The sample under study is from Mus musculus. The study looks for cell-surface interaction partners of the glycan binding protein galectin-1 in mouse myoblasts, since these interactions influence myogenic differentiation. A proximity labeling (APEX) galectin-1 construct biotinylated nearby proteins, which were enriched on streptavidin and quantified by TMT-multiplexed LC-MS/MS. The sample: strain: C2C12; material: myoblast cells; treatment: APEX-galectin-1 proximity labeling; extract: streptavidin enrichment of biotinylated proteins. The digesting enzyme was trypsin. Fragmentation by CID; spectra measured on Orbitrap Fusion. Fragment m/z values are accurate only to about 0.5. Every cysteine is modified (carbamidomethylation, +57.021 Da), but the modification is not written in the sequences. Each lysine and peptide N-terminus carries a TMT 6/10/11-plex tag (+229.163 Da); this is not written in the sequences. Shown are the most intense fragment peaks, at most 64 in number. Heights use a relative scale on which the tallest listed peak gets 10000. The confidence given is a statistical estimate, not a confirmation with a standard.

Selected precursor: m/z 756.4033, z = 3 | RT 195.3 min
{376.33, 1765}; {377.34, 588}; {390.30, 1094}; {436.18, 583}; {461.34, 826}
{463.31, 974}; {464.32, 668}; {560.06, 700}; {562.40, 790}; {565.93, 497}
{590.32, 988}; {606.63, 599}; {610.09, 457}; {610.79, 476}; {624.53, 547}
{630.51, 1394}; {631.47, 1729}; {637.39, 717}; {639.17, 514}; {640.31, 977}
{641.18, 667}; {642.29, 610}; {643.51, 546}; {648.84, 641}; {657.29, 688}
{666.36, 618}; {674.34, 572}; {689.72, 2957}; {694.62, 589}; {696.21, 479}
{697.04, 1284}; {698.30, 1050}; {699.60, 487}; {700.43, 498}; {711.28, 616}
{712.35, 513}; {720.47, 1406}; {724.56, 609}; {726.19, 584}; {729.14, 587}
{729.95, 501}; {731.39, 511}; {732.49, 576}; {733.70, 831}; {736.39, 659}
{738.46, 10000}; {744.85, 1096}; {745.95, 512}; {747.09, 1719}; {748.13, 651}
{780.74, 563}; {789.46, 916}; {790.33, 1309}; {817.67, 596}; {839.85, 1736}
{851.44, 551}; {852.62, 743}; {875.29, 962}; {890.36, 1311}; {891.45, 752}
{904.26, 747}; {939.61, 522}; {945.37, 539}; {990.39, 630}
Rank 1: DLALFTPYEIWVEATNR, 99%
Modified residues: only the fixed ones | Formula: C103[13C]4H160N23[15N]O30 | Explained intensity: 27% | Protein: Cytokine receptor-like factor 1 (Crlf1, Q9JM58) | Location: 203-219 | Precursor neutral mass: 2266.188 Da
Peaks accounted for: 390.30 [y3]; 461.34 [y4]; 590.32 [y5]; 631.47 [b9-H2O++]; 640.31 [b9++]; 689.72 [y11++]; 697.04 [b10++]; 789.46 [b5]; 790.33 [b11++]; 839.85 [b12++]; 875.29 [y7]; 890.36 [b6]; 891.45 [b6 iso1]